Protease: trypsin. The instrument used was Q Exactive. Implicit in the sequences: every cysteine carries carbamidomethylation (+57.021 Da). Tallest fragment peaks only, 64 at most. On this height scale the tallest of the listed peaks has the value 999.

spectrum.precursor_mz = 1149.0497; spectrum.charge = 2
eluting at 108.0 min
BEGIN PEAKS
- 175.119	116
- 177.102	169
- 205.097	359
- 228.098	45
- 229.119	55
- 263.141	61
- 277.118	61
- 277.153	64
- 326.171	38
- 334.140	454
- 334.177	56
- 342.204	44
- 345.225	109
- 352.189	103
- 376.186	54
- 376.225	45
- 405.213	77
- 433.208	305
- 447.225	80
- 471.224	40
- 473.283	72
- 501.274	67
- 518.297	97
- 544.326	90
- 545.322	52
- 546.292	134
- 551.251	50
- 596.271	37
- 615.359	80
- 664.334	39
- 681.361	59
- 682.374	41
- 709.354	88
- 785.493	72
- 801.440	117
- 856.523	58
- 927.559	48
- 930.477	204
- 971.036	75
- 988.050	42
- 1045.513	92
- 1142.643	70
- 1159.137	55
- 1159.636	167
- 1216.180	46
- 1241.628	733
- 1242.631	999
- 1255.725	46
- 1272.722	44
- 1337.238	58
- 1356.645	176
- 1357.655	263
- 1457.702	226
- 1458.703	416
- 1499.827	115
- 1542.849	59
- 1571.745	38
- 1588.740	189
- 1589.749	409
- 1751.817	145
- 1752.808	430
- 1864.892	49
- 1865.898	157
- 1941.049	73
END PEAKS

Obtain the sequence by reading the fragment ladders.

The precursor at m/z 1149.0497 with charge 2+ has a neutral mass of 2296.085 Da.

We read the y series from the C-terminus, starting from water plus a proton (19.018):
y1 175.119: +156.101 = R
y3 345.225: +170.106 = a mass that would fit A + V, or G + L/I
y4 473.283: +128.058 = Q
y5 544.326: +71.043 = A
y6 615.359: +71.033 = A
y7 801.440: +186.081 = W
y8 930.477: +129.037 = E
y9 1045.513: +115.036 = D
y11 1241.628: +196.115 = a mass that would fit P + V
y12 1356.645: +115.017 = D
y13 1457.702: +101.057 = T
y14 1588.740: +131.038 = M
y15 1751.817: +163.077 = Y
y16 1864.892: +113.075 = L/I
From the last y ion to the intact peptide (MH+): 432.20 = a stretch of undetermined residues

Starting from a proton (1.007), the b series reads from the N-terminus:
b2 205.097: +204.090 = a mass that would fit F + G
b3 334.140: +129.043 = E
b4 433.208: +99.068 = V
b5 546.292: +113.084 = L/I
b6 709.354: +163.062 = Y

Reading, N- to C-terminus: [gap 204.090]EVLYMTD[gap 196.115]DEWAAQ[gap 170.106]R (unresolved stretches are given as masses). Read L as L or I.

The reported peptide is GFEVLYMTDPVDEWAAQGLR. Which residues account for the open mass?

GF accounts for the 204.090 gap (calc. 204.090).
PV accounts for the 196.115 gap (calc. 196.121).
GL accounts for the 170.106 gap (calc. 170.106).
Whole peptide: calculated 2296.083 Da, measured 2296.085.

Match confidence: firm
Peak assignments: 175.119 (y(1)); 177.102 (a(2)); 205.097 (b(2)); 229.119 (int(EV)); 277.118 (int(FE)); 277.153 (int(LY)); 334.140 (b(3)); 342.204 (int(EVL)); 345.225 (y(3)); 376.186 (int(FEV)); 376.225 (int(VLY)); 405.213 (a(4)); 433.208 (b(4)); 473.283 (y(4)); 518.297 (a(5)); 544.326 (y(5)); 546.292 (b(5)); 615.359 (y(6)); 681.361 (a(6)); 709.354 (b(6)); 801.440 (y(7)); 930.477 (y(8)); 1045.513 (y(9)); 1241.628 (y(11)); 1242.631 (y(11) 13C); 1356.645 (y(12)); 1357.655 (y(12) 13C); 1457.702 (y(13)); 1588.740 (y(14)); 1751.817 (y(15)); 1864.892 (y(16))